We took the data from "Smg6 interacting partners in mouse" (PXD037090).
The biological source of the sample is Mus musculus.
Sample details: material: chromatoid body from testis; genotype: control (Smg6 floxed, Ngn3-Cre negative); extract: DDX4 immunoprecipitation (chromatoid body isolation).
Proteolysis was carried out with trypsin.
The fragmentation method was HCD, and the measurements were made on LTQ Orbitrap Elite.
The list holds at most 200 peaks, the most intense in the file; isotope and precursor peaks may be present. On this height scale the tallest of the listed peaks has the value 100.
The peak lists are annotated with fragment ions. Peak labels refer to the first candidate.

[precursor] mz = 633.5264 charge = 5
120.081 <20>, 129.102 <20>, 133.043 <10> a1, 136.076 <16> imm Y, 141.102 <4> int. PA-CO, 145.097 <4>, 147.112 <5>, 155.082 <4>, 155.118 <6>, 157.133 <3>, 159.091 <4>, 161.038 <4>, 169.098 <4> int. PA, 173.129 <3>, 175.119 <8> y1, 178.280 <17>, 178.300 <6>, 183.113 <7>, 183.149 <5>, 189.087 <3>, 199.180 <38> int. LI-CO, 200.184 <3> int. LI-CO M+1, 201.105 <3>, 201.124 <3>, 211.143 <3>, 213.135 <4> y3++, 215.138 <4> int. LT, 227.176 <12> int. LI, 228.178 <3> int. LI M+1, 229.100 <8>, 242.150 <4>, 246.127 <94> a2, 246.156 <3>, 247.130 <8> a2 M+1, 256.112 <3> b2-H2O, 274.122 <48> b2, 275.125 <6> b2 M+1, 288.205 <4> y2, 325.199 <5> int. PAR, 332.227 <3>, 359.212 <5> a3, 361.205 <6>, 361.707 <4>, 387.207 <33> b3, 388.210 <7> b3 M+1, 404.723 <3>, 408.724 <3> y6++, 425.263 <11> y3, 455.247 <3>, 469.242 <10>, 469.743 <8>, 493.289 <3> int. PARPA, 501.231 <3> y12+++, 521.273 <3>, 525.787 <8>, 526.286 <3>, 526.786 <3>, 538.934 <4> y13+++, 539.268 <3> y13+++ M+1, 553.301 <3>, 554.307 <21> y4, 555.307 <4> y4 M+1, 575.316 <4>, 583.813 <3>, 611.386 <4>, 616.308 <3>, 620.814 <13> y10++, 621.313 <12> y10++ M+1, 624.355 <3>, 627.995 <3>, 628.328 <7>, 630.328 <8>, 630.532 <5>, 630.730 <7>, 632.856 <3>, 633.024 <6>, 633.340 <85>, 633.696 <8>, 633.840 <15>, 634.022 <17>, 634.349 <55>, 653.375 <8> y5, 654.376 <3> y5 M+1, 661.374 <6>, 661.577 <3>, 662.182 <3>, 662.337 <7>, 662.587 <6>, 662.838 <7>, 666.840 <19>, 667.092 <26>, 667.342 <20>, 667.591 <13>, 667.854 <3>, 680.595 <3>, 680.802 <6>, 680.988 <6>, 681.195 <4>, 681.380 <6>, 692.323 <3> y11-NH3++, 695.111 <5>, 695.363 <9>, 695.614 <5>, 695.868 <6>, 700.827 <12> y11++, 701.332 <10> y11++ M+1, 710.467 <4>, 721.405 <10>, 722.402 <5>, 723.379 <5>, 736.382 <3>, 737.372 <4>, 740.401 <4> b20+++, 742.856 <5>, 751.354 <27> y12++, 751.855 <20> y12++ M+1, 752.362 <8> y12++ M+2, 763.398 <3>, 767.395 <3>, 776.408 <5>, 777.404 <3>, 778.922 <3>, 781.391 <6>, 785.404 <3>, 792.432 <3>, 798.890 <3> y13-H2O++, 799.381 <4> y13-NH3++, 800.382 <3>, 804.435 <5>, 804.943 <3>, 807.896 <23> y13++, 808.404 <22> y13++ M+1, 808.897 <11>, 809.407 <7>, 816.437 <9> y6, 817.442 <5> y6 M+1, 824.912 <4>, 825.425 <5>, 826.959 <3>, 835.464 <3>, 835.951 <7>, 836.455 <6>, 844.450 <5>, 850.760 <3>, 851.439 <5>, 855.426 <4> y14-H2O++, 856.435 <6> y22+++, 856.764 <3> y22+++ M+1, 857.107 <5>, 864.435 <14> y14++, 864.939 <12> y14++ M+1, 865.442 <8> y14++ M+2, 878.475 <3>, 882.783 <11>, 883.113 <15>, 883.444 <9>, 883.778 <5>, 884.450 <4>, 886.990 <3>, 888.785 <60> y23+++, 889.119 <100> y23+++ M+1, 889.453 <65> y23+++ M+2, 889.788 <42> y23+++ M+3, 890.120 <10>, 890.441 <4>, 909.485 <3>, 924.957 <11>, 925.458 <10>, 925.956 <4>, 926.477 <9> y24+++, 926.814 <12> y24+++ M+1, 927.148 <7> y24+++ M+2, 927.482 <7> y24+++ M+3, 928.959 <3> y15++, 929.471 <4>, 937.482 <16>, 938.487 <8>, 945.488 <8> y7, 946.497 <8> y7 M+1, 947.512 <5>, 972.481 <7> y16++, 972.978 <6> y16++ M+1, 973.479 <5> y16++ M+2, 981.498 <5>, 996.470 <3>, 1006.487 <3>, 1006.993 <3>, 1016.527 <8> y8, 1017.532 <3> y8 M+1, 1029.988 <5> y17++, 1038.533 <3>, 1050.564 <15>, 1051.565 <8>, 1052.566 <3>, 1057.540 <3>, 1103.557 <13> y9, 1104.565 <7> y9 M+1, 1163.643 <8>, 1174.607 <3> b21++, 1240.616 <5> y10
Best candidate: C(cam)LILPARPALDSELLTC(cam)HSAEYVEHLR, probability 99%
PTMs: carbamidomethylation on C1 and carbamidomethylation on C17
Monoisotopic mass: 3162.5954 Da
Error: +0.1 ppm
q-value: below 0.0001
Taxon: Mus musculus
Stretches of unproven order: C1-L2, A6-L10